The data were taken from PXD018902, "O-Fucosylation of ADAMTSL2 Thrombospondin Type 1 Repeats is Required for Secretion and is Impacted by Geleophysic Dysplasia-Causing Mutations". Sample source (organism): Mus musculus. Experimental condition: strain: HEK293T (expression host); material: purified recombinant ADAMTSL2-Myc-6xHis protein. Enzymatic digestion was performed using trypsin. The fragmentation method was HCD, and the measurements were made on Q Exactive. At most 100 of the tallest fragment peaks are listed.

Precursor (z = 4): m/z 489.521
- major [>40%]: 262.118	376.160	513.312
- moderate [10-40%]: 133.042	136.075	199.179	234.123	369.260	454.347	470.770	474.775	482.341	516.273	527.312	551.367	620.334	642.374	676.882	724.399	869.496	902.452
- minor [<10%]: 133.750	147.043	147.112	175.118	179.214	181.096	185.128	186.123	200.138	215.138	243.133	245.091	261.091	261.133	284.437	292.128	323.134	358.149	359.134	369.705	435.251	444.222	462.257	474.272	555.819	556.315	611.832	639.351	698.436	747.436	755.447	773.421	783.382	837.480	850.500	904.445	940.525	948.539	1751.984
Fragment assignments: 175.118: y1 +R; 513.312: y4 +PQI; 698.436: y5 +K(cam); 755.447: y6 +G; 869.496: y7 +N; 435.251: y7++; 940.525: y8 +A; 470.770: y8++; 527.312: y9++ +L; 369.260: b3 +RLV; 482.341: b4 +L; 642.374: b5 +C(cam); 773.421: b6 +M; 902.452: b7 +E; 462.257: y8-NH3++; 454.347: a4; 133.042: immonium C(cam)
Best candidate: RLVLC(cam)MELANGK(cam)PQIR
P(correct): 90%
Molecular formula: C83H147N27O23S2 | Calculated mass: 1954.0605 Da | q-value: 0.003 | From protein: ADAMTS-like protein 2 (Adamtsl2, Q7TSK7) | Organism: Mus musculus | Precursor neutral mass: 1954.055 Da